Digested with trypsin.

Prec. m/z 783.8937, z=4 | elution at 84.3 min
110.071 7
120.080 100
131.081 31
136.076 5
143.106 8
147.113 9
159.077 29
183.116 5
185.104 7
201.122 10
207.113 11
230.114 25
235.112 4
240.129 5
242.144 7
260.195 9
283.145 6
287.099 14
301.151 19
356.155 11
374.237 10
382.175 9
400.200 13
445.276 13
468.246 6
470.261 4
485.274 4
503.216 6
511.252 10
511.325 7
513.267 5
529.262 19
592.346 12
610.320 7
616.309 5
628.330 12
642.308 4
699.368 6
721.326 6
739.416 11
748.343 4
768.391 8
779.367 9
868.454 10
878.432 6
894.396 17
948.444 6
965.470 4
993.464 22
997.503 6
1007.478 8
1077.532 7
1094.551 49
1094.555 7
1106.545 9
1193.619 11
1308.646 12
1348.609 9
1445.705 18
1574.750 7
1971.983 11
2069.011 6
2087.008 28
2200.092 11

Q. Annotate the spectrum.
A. 147.113 = y1 +K | 260.195 = y2 +L | 374.237 = y3 +N | 445.276 = y4 +A | 592.346 = y5 +F | 739.416 = y6 +F | 868.454 = y7 +E | 997.503 = y8 +E | 1094.551 = y9 +P | 1193.619 = y10 +V | 1308.646 = y11 +D | 1574.750 = y13 +EH | 1971.983 = y17 | 2087.008 = y18 +N[+0.9840] | 2200.092 = y19 +L | 159.077 = b2 +SA | 230.114 = b3 +A | 301.151 = b4 +A | 529.262 = b6 +VE | 628.330 = b7 +V | 699.368 = b8 +A | 1077.532 = y9-NH3 | 779.367 = y13-NH3²⁺ | 2069.011 = y18-H2O | 511.252 = b6-H2O | 610.320 = b7-H2O | 768.391 = b9-H2O | 131.081 = a2 | 287.099 = N[+0.9840]GN internal | 470.261 = NIIE internal | 503.216 = PEEF internal | 110.071 = immonium H | 120.080 = immonium F

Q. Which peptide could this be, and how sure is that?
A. SAAAVEVASFLN[+0.9840]GNIIEHDVPEEFFANLK - 90%; or SAAAVEVASFLNGN[+0.9840]IIEHDVPEEFFANLK - 5%

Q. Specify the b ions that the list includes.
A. b2, b3, b4, b6, b7 and b8.

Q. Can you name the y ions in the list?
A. y1, y2, y3, y4, y5, y6, y7, y8, y9, y10, y11, y13, y17, y18 and y19.

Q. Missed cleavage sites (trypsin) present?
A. It has none.